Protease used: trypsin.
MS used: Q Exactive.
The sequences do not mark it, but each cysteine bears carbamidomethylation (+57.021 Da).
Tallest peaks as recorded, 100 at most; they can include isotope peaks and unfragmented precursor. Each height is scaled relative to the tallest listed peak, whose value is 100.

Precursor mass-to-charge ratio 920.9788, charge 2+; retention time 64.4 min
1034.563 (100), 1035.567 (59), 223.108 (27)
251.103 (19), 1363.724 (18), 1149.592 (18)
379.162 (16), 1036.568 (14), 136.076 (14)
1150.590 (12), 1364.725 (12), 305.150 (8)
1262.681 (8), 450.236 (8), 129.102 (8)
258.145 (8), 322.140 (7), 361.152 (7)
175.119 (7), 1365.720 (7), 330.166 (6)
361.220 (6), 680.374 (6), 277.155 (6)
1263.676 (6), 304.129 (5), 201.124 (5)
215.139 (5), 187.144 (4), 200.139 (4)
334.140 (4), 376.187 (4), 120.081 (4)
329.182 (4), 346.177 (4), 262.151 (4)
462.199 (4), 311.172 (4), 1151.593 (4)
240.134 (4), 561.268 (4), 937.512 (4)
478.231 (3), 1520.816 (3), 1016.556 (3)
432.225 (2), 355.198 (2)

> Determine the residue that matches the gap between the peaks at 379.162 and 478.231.
The peaks are 99.069 apart, matching valine (V) with residue mass 99.068.

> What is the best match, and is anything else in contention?
SYAGVTLDPSGIYGVVSR
Estimated confidence: very strong

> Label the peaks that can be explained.
y1 175.119; y2 262.151; y3 361.220; y6 680.374; y9 937.512; y10 1034.563; y11 1149.592; y12 1262.681; y13 1363.724; b2 251.103; b3 322.140; b4 379.162; b5 478.231; y10-H2O 1016.556; b3-H2O 304.129; b4-H2O 361.152; b6-H2O 561.268; a2 223.108; a5 450.236; TL-CO internal 187.144; VT internal 201.124; TL internal 215.139; GVT-H2O internal 240.134; GVT internal 258.145; IY internal 277.155; AGVT internal 329.182; TLD internal 330.166; PSGI internal 355.198; immonium Y 136.076; y10 13C 1035.567; y10 13C2 1036.568; y11 13C 1150.590; y11 13C2 1151.593; y12 13C 1263.676; y13 13C 1364.725; y13 13C2 1365.720

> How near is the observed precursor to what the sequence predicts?
Calculated m/z: 920.9756; error: +3.5 ppm.

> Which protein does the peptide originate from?
Complement C5 (C5, A0A9L0RMF3), residues 938 to 955.

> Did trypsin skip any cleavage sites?
Zero missed sites.

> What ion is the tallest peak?
You are looking at y10 at m/z 1034.563, which corresponds to the last 10 residues (PSGIYGVVSR), charge 1+.